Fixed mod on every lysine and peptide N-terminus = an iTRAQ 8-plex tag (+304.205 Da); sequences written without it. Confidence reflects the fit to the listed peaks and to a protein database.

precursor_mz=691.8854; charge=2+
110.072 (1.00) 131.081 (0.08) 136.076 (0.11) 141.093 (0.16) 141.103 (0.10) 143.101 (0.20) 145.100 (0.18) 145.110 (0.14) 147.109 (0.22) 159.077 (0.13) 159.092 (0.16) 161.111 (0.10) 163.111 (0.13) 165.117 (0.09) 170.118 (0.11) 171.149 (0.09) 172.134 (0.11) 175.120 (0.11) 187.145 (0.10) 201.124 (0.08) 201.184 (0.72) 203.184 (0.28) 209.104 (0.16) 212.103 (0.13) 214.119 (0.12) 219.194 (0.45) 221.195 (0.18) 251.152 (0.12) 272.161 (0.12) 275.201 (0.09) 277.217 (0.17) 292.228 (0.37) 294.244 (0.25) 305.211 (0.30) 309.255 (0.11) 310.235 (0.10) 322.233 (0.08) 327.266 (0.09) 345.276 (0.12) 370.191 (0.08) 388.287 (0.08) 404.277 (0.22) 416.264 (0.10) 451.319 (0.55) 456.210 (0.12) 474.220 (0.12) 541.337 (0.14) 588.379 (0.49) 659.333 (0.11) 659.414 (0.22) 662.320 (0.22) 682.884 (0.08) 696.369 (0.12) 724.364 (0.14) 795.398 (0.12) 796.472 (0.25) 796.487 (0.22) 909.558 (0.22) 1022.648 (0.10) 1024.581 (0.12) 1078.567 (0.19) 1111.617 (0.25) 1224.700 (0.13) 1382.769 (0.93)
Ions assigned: nothing assigned
Interpretation: no peptide assigned
Neutral mass: 1381.756 Da

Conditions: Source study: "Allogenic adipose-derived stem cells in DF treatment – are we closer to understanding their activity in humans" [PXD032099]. Sampled organism(s): Homo sapiens. Sample details: material: wound scraping; clinical group: neuropathic diabetic foot ulcer. Digestion was done with trypsin. Instrument: Q Exactive. Peaks come from MaxQuant's processed lists, in which most multiply charged fragments are given as 1+.